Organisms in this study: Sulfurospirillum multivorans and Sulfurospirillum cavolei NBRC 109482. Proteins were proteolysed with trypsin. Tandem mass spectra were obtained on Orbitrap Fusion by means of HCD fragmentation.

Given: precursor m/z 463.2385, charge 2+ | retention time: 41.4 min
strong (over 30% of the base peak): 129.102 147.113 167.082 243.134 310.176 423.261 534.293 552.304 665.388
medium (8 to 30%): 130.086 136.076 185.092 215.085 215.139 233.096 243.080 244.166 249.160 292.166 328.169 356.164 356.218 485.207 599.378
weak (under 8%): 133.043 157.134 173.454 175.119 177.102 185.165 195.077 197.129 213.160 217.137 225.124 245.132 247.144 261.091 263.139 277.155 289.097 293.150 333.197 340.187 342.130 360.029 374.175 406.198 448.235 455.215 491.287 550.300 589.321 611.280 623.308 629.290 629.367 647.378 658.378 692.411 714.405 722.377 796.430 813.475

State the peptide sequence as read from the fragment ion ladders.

The neutral mass calculated from the precursor m/z 463.2385 and charge 2+ is 924.462 Da.

The y series goes from the C-terminus, and its starting value is water plus a proton (19.018):
y1 147.113: +128.095 = K
y2 310.176: +163.063 = Y
y3 423.261: +113.085 = L/I
y4 552.304: +129.043 = E
y5 665.388: +113.084 = L/I
y6 796.430: +131.042 = M
Gap from the last y ion to MH+: 129.04 = E

b ladder, read from the N-terminal end, beginning with a proton (1.007):
b2 261.091: +260.084 = a gap that may be E + M (this step gives no order)
b3 374.175: +113.084 = L/I

The spectrum is assigned to EMLEIYK, calculated mass 924.463 Da. Telling L from I takes more than these masses.

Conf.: 0.99
Marked peaks: y1-H2O 129.102, y1-NH3 130.086, imm(Y) 136.076, y1 147.113, int LE-CO 215.139, int ML-CO 217.137, int LE-H2O 225.124, a2 233.096, b2-H2O 243.080, int LE 243.134, int ML 245.132, int IY-CO 249.160, b2 261.091, int IY 277.155, y2-H2O 292.166, y2-NH3 293.150, y2 310.176, y5 2+ 333.197, b3-H2O 356.164, int LEI 356.218, b3 374.175, int EIY 406.198, y3 423.261, b4-H2O 485.207, y4-H2O 534.293, y4 552.304, y5-H2O 647.378, y5 665.388, y6 796.430